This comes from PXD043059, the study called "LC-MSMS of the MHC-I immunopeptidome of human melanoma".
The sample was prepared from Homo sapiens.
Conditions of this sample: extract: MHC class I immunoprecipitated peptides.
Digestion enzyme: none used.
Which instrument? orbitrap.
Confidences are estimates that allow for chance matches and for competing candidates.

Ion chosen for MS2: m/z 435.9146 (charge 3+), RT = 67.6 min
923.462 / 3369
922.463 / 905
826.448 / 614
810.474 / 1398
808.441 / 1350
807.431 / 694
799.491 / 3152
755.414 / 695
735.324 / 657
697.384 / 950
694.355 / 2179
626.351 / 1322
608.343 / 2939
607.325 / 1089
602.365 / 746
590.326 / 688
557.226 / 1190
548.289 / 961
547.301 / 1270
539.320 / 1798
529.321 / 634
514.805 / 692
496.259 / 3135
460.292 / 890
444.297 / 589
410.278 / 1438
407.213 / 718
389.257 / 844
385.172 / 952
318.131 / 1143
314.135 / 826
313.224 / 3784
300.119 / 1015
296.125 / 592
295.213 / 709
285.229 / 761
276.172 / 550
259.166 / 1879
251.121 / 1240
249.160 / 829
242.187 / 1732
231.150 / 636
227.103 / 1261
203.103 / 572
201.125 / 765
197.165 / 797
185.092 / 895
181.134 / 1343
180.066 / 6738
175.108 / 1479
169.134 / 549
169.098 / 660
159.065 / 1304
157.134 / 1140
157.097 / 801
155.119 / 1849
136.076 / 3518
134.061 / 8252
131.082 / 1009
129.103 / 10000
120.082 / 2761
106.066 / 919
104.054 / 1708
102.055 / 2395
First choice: KIAPESAIKFMA, 99%
Modified residues: none | Chemical formula: C60H100N14O16S | Monoisotopic mass: 1304.7162 Da | Mass error: +4.4 ppm
Peak identities: y(4) (496.259); b(2) (242.187); b(3) (313.224); b(4) (410.278); b(5) (539.320); b(6) (626.351); b(7) (697.384); b(8) (810.474); b(3)-H2O (295.213); b(6)-H2O (608.343); a(3) (285.229); int. PES-H2O (296.125); int. PES (314.135); int. APES (385.172); int. IKF (389.257); int. KFM (407.213); int. AIKF (460.292); imm(E) (102.055); imm(M) (104.054); imm(F) (120.082)